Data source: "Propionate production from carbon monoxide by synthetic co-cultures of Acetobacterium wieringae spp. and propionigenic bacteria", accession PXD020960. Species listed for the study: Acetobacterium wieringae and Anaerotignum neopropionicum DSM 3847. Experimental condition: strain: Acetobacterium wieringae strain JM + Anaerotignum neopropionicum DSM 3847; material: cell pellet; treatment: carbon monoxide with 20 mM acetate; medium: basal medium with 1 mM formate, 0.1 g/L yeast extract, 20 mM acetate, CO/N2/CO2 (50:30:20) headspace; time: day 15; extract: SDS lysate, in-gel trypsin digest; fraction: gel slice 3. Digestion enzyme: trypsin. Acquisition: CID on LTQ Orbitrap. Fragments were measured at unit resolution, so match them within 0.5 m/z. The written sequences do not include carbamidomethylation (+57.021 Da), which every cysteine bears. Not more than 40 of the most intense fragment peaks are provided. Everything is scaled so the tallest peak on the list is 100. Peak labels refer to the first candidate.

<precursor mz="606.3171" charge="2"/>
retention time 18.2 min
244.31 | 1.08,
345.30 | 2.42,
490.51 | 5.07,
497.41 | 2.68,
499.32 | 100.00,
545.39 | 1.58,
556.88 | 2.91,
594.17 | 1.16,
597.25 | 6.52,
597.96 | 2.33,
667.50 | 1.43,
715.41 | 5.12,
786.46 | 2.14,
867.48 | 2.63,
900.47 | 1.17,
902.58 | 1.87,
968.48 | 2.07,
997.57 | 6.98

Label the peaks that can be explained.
{"y2": 244.31, "y3": 345.30, "y10-18^2": 490.51, "b5": 497.41, "y10^2": 499.32, "y5": 545.39, "y11^2": 556.88, "precursor-18^2": 597.25, "y7": 715.41, "y8": 786.46, "b9": 867.48, "b10": 968.48, "y10": 997.57}

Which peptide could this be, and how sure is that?
VDPNAGLEATPK [0.99]

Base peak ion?
The peak at m/z 499.32 is assigned to y10^2, which represents the last 10 residues (PNAGLEATPK), charge 2+.

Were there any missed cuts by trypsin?
Zero.

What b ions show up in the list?
b5, b9 and b10.

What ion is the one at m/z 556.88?
m/z 556.88, ion y11^2, the last 11 residues (DPNAGLEATPK), charge 2+.